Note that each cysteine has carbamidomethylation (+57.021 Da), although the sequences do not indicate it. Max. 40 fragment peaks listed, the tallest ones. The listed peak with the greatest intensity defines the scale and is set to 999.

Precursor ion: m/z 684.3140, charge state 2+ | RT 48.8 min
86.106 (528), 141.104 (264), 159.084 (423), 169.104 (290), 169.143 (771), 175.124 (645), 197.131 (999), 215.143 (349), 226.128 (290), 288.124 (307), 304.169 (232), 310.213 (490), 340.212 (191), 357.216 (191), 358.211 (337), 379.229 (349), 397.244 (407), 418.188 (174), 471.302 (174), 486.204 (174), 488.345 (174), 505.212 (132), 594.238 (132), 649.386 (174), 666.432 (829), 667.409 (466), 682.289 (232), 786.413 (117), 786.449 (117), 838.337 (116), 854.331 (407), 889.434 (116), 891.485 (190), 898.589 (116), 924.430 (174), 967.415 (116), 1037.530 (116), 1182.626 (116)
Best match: SAEILGACFDER
Probability: 90%
Modified residues: only the fixed ones | Monoisotopic mass: 1366.6187 Da | Mass error: -3.8 ppm | Matched intensity: 19% | Bonds covered: 6 of 11 | Source protein: Anthranilate synthase component 1 (trpE, Q9ZJU5) | Neutral mass: 1366.613 Da | Order not shown by the fragments: S1-A2, G6-D10
Assignments: 175.12 y1 +R, 304.17 y2 +E, 854.33 y7, 967.42 y8 +L, 159.08 b2 +SA, 288.12 b3 +E

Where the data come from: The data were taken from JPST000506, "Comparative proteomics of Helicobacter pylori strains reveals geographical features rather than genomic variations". Experimental condition: organism: Helicobacter pylori. Protease: trypsin.